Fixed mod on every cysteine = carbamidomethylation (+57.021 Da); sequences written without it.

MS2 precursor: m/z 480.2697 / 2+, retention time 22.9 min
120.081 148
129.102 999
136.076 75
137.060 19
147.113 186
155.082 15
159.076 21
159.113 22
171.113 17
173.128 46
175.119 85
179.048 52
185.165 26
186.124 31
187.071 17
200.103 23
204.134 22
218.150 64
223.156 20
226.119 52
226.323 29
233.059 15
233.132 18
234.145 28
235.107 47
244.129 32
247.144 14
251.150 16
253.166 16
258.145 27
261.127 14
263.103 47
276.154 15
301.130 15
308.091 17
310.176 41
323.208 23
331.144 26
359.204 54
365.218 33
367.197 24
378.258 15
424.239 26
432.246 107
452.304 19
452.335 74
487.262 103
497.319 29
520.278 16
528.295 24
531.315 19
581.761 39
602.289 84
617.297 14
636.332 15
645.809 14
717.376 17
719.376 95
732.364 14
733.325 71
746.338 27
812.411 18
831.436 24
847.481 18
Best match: KNWVPTSK
How sure: 90%
Calculated monoisotopic mass: 958.5236 Da
Source protein: Homer protein homolog 1 (Homer1, Q9Z214)
Protein positions: 22-29
Taxon: Rattus norvegicus
Precursor neutral mass: 958.525 Da
Interpreted peaks: 147.113 y1 +K, 234.145 y2 +S, 432.246 y4 +PT, 531.315 y5 +V, 359.204 y6²⁺ +W, 831.436 y7 +N, 528.295 b4, 129.102 y1-H2O, 226.119 b2-NH3

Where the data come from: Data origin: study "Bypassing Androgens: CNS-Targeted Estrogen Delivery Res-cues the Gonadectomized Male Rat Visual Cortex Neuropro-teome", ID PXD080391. The biological source of the sample is Rattus norvegicus. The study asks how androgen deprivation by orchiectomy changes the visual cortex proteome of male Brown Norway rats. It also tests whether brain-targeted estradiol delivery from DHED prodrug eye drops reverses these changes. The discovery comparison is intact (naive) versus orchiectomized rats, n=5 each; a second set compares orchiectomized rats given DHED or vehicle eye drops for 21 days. The proteins had been digested by trypsin. Mass spectrometer used: Orbitrap Exploris 480.